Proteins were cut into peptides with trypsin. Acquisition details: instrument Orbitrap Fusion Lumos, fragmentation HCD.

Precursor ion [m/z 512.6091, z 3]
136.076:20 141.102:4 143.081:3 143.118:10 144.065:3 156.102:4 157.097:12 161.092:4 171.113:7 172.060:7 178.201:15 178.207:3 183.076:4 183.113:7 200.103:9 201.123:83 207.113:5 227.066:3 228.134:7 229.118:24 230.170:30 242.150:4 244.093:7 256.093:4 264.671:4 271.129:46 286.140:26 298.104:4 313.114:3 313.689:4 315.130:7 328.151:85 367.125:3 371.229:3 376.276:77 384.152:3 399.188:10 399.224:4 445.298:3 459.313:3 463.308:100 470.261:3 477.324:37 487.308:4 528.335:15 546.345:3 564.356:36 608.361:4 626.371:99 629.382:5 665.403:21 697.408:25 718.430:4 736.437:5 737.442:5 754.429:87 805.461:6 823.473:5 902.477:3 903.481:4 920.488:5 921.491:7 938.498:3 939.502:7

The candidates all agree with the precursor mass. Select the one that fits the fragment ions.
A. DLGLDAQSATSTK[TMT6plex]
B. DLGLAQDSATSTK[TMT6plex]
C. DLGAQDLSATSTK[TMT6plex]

Answer: B

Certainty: almost certain, 99%
Matched peaks: 201.123: a2, 229.118: b2, 230.170: tag ion, 242.150: internal-GLA, 286.140: b3, 315.130: internal-AQD, 371.229: a4, 376.276: y1, 399.224: b4, 459.313: y2-H2O, 470.261: b5, 477.324: y2, 546.345: y3-H2O, 564.356: y3, 665.403: y4, 718.430: y5-H2O, 736.437: y5, 805.461: y6-H2O, 823.473: y6, 920.488: y7-H2O, 938.498: y7